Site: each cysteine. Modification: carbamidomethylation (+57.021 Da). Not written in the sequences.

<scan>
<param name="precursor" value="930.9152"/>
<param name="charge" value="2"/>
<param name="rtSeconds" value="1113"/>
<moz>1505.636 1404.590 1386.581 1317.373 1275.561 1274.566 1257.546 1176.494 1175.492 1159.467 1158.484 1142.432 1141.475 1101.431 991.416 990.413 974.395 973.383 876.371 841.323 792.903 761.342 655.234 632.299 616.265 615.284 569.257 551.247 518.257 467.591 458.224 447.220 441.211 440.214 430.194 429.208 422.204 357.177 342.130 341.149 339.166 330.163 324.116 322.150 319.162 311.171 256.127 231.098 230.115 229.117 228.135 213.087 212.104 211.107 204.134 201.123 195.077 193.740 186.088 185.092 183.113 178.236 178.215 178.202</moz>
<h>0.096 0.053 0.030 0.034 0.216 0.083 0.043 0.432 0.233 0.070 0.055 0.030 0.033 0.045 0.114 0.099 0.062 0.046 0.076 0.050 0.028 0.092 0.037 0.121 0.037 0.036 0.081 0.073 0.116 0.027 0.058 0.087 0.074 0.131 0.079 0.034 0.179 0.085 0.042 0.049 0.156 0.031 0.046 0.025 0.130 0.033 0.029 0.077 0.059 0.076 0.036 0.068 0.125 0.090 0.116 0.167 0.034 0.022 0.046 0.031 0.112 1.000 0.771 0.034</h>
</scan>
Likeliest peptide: EVQTEVGQNDENAQDGK, probability 0.99
Formula: C73H117N23O34
Theoretical neutral mass: 1859.8133 Da
Precursor error: +1.4 ppm
Matched intensity: 35%
Bond coverage: 13 of 16
Peak assignments: 204.134 = y2, 319.162 = y3, 447.220 = y4, 518.257 = y5, 632.299 = y6, 761.342 = y7, 876.371 = y8, 990.413 = y9, 1175.492 = y11, 1274.566 = y12, 229.117 = b2, 357.177 = b3, 458.224 = b4, 429.208 = y4-18, 430.194 = y4-17, 973.383 = y9-17, 1386.581 = y13-17, 211.107 = b2-18, 339.166 = b3-18, 440.214 = b4-18, 569.257 = b5-18, 201.123 = a2, 330.163 = internal TEV, 991.416 = y9+i

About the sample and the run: Species sampled: Arabidopsis thaliana. The study asks whether the Arabidopsis histone chaperone ASF1 works with the HIRA (H3.3) or CAF-1 (H3.1) deposition pathway. Immunoprecipitation-mass spectrometry of tagged ASF1A and ASF1B from inflorescences identified interacting proteins, alongside genetic, chromatin and transcriptomic analyses of asf1 mutants. Sample conditions: strain: Col-0; method: IP-MS, 140 min gradient, Orbitrap. Peptides were produced with trypsin as the protease. Fragmentation was done with HCD.